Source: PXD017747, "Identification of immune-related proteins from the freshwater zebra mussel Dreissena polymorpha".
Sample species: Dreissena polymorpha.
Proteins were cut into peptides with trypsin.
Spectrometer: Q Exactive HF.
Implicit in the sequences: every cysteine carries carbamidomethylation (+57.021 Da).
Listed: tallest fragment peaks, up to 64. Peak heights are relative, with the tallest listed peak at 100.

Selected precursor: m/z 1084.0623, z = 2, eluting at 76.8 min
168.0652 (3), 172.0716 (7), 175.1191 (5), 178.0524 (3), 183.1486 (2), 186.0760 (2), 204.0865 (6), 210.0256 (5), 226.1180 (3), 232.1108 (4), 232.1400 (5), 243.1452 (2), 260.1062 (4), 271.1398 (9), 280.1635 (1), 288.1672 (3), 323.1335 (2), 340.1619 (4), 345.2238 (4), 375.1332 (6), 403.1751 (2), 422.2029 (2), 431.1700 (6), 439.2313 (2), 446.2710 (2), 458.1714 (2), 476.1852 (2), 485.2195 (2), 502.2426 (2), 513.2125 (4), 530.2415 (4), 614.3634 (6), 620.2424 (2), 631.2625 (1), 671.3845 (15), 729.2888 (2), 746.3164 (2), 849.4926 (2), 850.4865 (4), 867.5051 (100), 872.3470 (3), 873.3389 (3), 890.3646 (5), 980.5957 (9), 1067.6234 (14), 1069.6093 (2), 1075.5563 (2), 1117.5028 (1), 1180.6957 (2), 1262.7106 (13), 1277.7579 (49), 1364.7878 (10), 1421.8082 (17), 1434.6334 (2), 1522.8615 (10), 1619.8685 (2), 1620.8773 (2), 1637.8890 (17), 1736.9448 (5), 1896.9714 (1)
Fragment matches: b2+ 172.0716; y1+ 175.1191; internal GPA 226.1180; internal VC-CO 232.1108; y2+ 232.1400; a3+ 243.1452; internal VC 260.1062; b3+ 271.1398; y3+ 345.2238; internal CVD 375.1332; a4+ 403.1751; b4+ 431.1700; y4+ 446.2710; a5+ 502.2426; b5-NH3+ 513.2125; b5+ 530.2415; y6+ 614.3634; y7+ 671.3845; b7-NH3+ 729.2888; b7+ 746.3164; y9-H2O+ 849.4926; y9-NH3+ 850.4865; y9+ 867.5051; b9-H2O+ 872.3470; b9-NH3+ 873.3389; b9+ 890.3646; y10+ 980.5957; y11+ 1067.6234; p-NH3++ 1075.5563; y12+ 1180.6957; y13+ 1277.7579; y14+ 1364.7878; y15+ 1421.8082; y16+ 1522.8615; y17-H2O+ 1619.8685; y17-NH3+ 1620.8773; y17+ 1637.8890; y18+ 1736.9448; y19+ 1896.9714
Call: GNVCVDTGSPISIPVGPATLGR
Probability: 99%
Error: -0.1 ppm
Protein: ATP synthase subunit beta (DPMN_063231, A0A9D4HJY7)
Position in protein: 117-138
Precursor neutral mass: 2166.110 Da